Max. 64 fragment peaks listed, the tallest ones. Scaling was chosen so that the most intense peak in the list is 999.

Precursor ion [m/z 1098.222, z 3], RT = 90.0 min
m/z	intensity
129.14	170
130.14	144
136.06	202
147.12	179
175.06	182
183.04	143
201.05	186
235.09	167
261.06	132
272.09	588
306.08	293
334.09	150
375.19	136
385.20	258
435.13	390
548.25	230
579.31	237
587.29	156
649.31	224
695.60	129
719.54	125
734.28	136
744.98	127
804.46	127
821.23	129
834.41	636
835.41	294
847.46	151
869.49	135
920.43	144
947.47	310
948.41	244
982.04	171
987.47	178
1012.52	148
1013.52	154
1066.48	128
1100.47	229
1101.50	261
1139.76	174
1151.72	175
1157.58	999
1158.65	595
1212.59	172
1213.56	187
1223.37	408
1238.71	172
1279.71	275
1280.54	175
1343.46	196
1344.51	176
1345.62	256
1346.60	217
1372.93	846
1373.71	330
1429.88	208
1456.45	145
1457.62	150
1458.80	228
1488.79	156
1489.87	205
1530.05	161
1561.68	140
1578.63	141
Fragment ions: no ion series assigned
Candidate peptides: no confident match
Precursor neutral mass: 3291.644 Da

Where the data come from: Enzymatic digestion was performed using trypsin. Fragmentation: HCD; instrument: Orbitrap Fusion. The fragment scans are low resolution (about ±0.5 m/z).